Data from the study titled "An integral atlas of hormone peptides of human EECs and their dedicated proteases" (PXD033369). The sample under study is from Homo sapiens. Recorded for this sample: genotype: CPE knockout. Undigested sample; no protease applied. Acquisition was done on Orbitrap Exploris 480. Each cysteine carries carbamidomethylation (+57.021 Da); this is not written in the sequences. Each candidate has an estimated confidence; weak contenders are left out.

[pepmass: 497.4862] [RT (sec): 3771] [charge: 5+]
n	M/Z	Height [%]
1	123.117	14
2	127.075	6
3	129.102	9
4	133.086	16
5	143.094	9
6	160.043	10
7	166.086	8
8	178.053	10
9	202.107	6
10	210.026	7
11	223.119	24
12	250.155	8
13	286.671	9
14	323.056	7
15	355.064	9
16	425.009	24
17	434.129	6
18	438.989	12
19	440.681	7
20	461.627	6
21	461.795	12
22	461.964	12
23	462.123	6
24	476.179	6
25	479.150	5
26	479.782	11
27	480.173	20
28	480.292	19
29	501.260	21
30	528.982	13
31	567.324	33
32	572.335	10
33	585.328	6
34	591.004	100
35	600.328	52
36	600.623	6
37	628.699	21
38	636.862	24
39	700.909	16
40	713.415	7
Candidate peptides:
- VRMNVLADALKSINNAEKRGKR, highly likely, 90%
PTMs: none
Molecular formula: C104H187N37O31S
Share of listed intensity explained: 51%
Species: Homo sapiens
Annotation:
* 479.78 = y(8) 2+
* 501.26 = b(4)
* 528.98 = y(14) 3+
* 567.32 = y(15) 3+
* 572.34 = a(5)
* 591.00 = y(16) 3+
* 600.33 = b(5)
* 628.70 = y(17) 3+
* 636.86 = y(11) 2+
* 700.91 = y(12) 2+
* 713.42 = b(6)